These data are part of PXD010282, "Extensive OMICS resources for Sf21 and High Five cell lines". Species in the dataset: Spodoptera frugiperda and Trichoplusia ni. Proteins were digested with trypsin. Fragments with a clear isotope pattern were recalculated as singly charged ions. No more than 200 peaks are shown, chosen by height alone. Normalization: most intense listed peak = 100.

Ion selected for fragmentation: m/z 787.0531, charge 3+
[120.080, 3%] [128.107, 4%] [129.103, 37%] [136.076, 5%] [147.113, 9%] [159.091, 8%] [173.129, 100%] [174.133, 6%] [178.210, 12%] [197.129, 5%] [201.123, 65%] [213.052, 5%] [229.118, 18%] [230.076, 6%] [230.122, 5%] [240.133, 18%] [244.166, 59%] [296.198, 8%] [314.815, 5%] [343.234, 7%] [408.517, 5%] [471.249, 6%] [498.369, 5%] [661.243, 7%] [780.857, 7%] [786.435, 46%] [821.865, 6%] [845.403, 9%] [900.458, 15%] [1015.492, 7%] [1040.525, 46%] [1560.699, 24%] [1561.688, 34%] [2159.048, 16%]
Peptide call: TVVELEKPADFDDGGWQEVPK
Assignment confidence: highly likely
Calculated mass: 2358.1380 Da; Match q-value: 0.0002; From protein: Uncharacterized protein DDB_G0286299-like (LOC113496811, A0A7E5VV10); Position in protein: 131-151; Protein's organism: Trichoplusia ni; Residues whose order the peaks leave open: T1-V2, V3-K7, P8-D12, G14-E18
Peak annotations:
120.080 → imm(F)
129.103 → y1-18
147.113 → y1
159.091 → imm(W)
173.129 → a2
174.133 → a2 isotope
197.129 → internal-VP
201.123 → b2
229.118 → internal-VE
230.076 → internal-DGG
230.122 → internal-VE isotope
244.166 → y2
343.234 → y3
471.249 → internal-VELE
661.243 → internal-PADFDD
780.857 → y14^2
900.458 → y8
1015.492 → y9
1560.699 → y14
2159.048 → y19